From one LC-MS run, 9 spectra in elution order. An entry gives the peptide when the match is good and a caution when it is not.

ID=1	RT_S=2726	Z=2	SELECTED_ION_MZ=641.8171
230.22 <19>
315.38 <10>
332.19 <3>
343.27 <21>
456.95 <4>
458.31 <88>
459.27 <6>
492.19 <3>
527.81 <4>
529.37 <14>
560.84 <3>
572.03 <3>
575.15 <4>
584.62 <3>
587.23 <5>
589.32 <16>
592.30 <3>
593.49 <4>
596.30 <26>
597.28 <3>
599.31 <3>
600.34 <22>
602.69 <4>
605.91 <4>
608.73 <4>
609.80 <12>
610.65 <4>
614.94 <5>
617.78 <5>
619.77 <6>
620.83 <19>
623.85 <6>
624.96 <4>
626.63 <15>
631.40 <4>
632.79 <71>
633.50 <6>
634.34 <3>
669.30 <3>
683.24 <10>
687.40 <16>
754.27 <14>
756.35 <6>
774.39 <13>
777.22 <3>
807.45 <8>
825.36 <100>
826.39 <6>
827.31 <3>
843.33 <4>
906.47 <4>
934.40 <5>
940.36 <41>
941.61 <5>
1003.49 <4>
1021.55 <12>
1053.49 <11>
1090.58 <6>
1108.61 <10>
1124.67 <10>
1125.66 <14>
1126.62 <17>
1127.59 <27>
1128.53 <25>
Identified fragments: 596.30: y5; 683.24: y6; 754.27: y7; 825.36: y8; 940.36: y9; 343.27: b1; 458.31: b2; 529.37: b3; 600.34: b4; 687.40: b5; 774.39: b6; 934.40: b7; 1021.55: b8; 1108.61: b9; 332.19: y3-NH3; 492.19: y4-NH3; 807.45: y8-H2O; 669.30: b5-H2O; 756.35: b6-H2O; 1003.49: b8-H2O; 1090.58: b9-H2O; 315.38: a1; 906.47: a7; 632.79: prec-H2O(2+); 459.27: b2 M+1; 597.28: y5 M+1; 826.39: y8 M+1
Possible identities:
- [+229.1629]-LDAASSC[+57.0215]SSR, 99%
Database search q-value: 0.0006
Neutral mass: 1281.620 Da
Stretches of unproven order: none

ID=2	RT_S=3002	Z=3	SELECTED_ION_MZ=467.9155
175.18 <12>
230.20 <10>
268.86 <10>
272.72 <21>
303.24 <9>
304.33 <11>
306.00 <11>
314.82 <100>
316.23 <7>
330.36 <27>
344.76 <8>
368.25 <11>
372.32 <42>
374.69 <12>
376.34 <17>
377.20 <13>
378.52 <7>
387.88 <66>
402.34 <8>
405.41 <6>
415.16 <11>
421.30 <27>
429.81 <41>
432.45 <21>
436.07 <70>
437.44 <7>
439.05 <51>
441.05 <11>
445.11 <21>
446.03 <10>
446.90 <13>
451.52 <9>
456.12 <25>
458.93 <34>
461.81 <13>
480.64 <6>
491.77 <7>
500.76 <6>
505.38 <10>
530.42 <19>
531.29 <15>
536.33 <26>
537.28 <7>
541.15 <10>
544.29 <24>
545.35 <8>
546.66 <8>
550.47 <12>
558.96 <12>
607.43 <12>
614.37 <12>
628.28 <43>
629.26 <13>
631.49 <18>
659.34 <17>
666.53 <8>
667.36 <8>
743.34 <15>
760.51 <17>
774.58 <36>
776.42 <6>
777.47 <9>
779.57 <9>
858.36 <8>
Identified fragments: 175.18: y1; 303.24: y2; 402.34: y3; 628.28: y5; 314.82: y5(2+); 743.34: y6; 372.32: y6(2+); 858.36: y7; 429.81: y7(2+); 544.29: b2; 272.72: b2(2+); 659.34: b3; 387.88: b4(2+); 436.07: b5(2+); 500.76: b6(2+); 550.47: b7(2+); 614.37: b8(2+); 491.77: b6-H2O(2+); 545.35: b2 M+1; 629.26: y5 M+1
Possible identities:
- K[+229.1629]WDDPEVQR, 90%
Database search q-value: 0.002
Neutral mass: 1400.725 Da
Stretches of unproven order: K1-W2

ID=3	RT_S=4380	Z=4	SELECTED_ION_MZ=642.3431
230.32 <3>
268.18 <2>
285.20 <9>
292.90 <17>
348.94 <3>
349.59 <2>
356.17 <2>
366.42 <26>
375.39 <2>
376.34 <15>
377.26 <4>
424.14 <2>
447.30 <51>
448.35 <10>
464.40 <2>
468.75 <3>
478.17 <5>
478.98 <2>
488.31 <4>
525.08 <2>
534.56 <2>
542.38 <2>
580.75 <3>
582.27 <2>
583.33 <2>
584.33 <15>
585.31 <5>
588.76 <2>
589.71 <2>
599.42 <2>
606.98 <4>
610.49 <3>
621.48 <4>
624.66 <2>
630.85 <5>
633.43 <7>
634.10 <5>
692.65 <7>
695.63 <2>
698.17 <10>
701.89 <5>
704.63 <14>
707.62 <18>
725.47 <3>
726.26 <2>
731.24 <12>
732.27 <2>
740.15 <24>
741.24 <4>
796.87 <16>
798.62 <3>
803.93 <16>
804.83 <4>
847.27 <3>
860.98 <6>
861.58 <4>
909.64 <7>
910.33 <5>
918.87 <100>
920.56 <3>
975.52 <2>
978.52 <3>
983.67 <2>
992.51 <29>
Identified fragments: 376.34: y1; 447.30: y2; 584.33: y3; 292.90: y3(2+); 366.42: y4(2+); 975.52: y6; 704.63: b8(2+); 740.15: b9(2+); 796.87: b10(2+); 860.98: b11(2+); 918.87: b12(2+); 707.62: b14(3+); 377.26: y1 M+1; 448.35: y2 M+1; 585.31: y3 M+1
Possible identities:
- [+229.1629]-YK[+229.1629]GQNNDEALQ[+0.9840]DFHAK[+229.1629], 75%
- [+229.1629]-YK[+229.1629]GQNN[+0.9840]DEALQDFHAK[+229.1629], 5%
- [+229.1629]-YK[+229.1629]GQ[+0.9840]NNDEALQDFHAK[+229.1629], 5%
Same sequence; the site is what is uncertain.
Neutral mass: 2565.343 Da

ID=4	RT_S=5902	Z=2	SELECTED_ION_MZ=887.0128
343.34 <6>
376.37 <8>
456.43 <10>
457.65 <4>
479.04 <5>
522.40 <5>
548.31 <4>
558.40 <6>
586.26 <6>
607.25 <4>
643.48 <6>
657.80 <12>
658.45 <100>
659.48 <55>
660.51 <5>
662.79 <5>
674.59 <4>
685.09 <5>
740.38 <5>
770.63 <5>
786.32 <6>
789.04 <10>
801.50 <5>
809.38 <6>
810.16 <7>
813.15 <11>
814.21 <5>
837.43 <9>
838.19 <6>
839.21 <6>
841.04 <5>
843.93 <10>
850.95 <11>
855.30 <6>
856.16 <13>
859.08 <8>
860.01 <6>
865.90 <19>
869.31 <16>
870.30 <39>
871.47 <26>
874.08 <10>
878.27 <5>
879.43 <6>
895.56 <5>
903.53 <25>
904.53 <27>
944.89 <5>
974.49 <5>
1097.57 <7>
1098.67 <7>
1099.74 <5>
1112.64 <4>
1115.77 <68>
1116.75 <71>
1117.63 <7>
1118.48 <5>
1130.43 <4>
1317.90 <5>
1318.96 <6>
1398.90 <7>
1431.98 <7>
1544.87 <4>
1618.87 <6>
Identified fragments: 376.37: y1; 548.31: y3; 903.53: y6; 1115.77: y8; 558.40: y8(2+); 1317.90: y10; 343.34: b1; 456.43: b2; 658.45: b4; 870.30: b6; 1098.67: y8-NH3; 659.48: b4 M+1; 871.47: b6 M+1; 1099.74: y8-NH3 M+1
Possible identities:
- [+229.1629]-LLSDPN[+0.9840]NLQTAK[+229.1629], 60%
- [+229.1629]-LLSDPNN[+0.9840]LQTAK[+229.1629], 30%
- [+229.1629]-LLSDPNNLQ[+0.9840]TAK[+229.1629], 10%
Same sequence; the site is what is uncertain.
Neutral mass: 1772.011 Da

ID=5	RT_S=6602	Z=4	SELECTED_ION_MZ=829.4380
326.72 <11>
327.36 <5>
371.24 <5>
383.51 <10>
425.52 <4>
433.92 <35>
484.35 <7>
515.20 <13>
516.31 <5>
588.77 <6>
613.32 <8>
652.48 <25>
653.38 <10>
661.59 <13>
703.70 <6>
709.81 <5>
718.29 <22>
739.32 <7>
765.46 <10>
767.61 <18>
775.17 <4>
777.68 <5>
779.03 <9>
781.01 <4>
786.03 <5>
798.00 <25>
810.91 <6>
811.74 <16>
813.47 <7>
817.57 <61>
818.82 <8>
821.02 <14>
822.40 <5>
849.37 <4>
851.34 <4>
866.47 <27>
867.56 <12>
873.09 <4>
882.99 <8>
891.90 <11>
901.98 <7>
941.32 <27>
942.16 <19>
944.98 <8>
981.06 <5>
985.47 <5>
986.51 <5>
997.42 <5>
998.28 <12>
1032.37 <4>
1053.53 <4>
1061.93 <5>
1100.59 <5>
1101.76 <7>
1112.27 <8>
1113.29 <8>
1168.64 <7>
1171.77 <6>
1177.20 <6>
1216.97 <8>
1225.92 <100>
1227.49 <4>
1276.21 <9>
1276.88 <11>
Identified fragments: 371.24: y3; 484.35: y4; 613.32: y5; 985.47: y9; 1100.59: y10; 1171.77: y11; 891.90: y16(2+); 941.32: y17(2+); 1112.27: y20(2+); 817.57: y22(3+); 515.20: b3; 652.48: b4; 326.72: b4(2+); 765.46: b5; 383.51: b5(2+); 866.47: b6; 433.92: b6(2+); 661.59: b10(2+); 718.29: b11(2+); 767.61: b12(2+); 516.31: b3 M+1; 653.38: b4 M+1; 867.56: b6 M+1
Possible identities:
- [+229.1629]-GVEHLTPETQIVLVC[+57.0215]THAN[+0.9840]GTVDEIPVR, 90%
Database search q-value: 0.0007
Neutral mass: 3313.723 Da
Stretches of unproven order: G1-E3, P7-E8, T9-Q10, L13-H17, G20-D23, P26-R28

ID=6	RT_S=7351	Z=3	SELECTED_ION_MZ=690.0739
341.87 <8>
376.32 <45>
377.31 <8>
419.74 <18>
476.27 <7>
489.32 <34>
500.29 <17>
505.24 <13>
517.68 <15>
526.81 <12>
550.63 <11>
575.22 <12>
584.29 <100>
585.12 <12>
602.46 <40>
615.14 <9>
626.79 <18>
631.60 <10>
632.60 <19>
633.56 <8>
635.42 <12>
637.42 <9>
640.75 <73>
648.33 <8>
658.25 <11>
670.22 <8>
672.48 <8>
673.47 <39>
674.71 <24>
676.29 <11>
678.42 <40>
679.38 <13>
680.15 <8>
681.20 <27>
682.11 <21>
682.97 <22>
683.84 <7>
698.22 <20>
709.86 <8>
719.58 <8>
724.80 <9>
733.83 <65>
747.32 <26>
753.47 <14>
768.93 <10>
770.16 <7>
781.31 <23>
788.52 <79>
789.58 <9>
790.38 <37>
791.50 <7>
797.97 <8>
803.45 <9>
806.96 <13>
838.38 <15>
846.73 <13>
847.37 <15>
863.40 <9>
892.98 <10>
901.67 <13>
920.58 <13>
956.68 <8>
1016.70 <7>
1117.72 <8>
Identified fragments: 376.32: y1; 489.32: y2; 602.46: y3; 673.47: y4; 788.52: y5; 901.67: y6; 1016.70: y7; 1117.72: y8; 341.87: b4(2+); 838.38: b6; 419.74: b6(2+); 476.27: b7(2+); 526.81: b8(2+); 584.29: b9(2+); 640.75: b10(2+); 733.83: b12(2+); 790.38: b13(2+); 753.47: a5 or y12-H2O(2+); 781.31: b5 or b13-H2O(2+); 377.31: y1 M+1; 789.58: y5 M+1
Possible identities:
- [+229.1629]-DISHVGLTDLN[+0.9840]ALLK[+229.1629], 99%
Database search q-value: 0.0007
Neutral mass: 2067.200 Da
Stretches of unproven order: D1-H4, V5-G6

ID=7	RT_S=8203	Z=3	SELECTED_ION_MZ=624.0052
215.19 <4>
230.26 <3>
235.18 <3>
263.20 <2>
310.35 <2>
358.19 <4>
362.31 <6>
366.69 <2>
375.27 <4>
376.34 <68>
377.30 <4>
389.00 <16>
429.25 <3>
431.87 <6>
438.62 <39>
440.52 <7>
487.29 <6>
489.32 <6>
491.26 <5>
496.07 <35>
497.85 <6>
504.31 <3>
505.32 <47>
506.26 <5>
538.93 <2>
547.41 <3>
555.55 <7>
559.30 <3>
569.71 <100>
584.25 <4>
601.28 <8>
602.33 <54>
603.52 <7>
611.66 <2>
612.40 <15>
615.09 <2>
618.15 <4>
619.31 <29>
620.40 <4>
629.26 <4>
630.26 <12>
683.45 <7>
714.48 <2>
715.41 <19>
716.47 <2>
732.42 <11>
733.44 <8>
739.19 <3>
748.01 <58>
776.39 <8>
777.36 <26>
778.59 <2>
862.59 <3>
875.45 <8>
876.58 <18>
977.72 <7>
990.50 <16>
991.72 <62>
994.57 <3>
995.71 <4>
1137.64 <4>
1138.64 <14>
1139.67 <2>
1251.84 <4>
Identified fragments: 376.34: y1; 505.32: y2; 619.31: y3; 732.42: y4; 366.69: y4(2+); 994.57: y6; 497.85: y6(2+); 547.41: y7(2+); 559.30: b3; 630.26: b4; 777.36: b5; 876.58: b6; 438.62: b6(2+); 991.72: b7; 496.07: b7(2+); 1138.64: b8; 569.71: b8(2+); 1251.84: b9; 683.45: b10(2+); 748.01: b11(2+); 601.28: y3-H2O; 715.41: y4-NH3; 602.33: y3-NH3 or a4; 612.40: b4-H2O or y8-NH3(2+); 377.30: y1 M+1; 506.26: y2 M+1; 620.40: y3 M+1; 716.47: y4-NH3 M+1; 1139.67: b8 M+1
Possible identities:
- [+229.1629]-EAQ[+0.9840]AFVDFLNEK[+229.1629], 95%
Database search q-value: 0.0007
Neutral mass: 1868.994 Da
Stretches of unproven order: E1-Q3

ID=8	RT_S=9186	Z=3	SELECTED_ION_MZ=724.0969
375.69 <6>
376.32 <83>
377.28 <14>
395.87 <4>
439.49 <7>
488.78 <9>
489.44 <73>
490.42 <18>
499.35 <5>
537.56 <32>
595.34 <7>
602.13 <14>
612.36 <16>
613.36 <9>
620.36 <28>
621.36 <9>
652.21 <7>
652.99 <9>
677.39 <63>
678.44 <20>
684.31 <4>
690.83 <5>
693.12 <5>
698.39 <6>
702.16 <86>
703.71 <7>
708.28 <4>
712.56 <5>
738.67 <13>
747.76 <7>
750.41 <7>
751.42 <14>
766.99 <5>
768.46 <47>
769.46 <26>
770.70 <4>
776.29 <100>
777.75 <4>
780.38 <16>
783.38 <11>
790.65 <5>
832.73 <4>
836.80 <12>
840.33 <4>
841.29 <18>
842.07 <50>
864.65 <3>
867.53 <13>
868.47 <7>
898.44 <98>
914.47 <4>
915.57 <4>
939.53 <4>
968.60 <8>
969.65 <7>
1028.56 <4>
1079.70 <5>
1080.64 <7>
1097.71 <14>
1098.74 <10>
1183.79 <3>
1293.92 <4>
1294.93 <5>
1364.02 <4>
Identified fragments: 376.32: y1; 489.44: y2; 620.36: y3; 677.39: y4; 790.65: y5; 395.87: y5(2+); 488.78: y7(2+); 537.56: y8(2+); 602.13: y9(2+); 702.16: y11(2+); 780.38: y13(2+); 836.80: y14(2+); 1028.56: y18(2+); 499.35: b5; 612.36: b6; 768.46: b8; 867.53: b9; 968.60: b10; 1097.71: b11; 690.83: b14(2+); 776.29: b16(2+); 841.29: b17(2+); 898.44: b18(2+); 595.34: b6-NH3; 750.41: b8-H2O; 1079.70: b11-H2O; 1080.64: b11-NH3; 738.67: b15-H2O(2+); 766.99: b16-H2O(2+); 751.42: y12(2+) or b8-NH3; 377.28: y1 M+1; 490.42: y2 M+1; 621.36: y3 M+1; 678.44: y4 M+1; 769.46: b8 M+1; 868.47: b9 M+1; 1098.74: b11 M+1
Possible identities:
- NGTLLIGVVTEPVSLGMIK[+229.1629], 99%
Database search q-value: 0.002
Neutral mass: 2169.269 Da
Stretches of unproven order: G2-L5, G7-V8, V13-S14

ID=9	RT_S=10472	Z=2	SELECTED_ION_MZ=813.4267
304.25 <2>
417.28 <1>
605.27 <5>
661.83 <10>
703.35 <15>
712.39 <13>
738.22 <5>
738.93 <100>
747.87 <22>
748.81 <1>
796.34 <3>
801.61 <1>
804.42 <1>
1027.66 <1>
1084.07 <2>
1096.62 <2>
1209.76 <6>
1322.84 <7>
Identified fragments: 304.25: y3; 417.28: y4; 1096.62: b6; 1209.76: b7; 1322.84: b8
Possible identities:
- [+229.1629]-WIEC[+57.0215]DYIITAL, 90%
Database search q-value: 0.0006
Neutral mass: 1624.839 Da
Stretches of unproven order: W1-Y6, T9-L11

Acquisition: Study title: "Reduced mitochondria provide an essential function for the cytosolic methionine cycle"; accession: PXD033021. Species: Paratrimastix pyriformis. Proteolysis was carried out with trypsin. The measurements used Orbitrap Fusion as the mass spectrometer and CID for fragmentation. Low-resolution MS/MS; allow 0.5 m/z on fragment masses.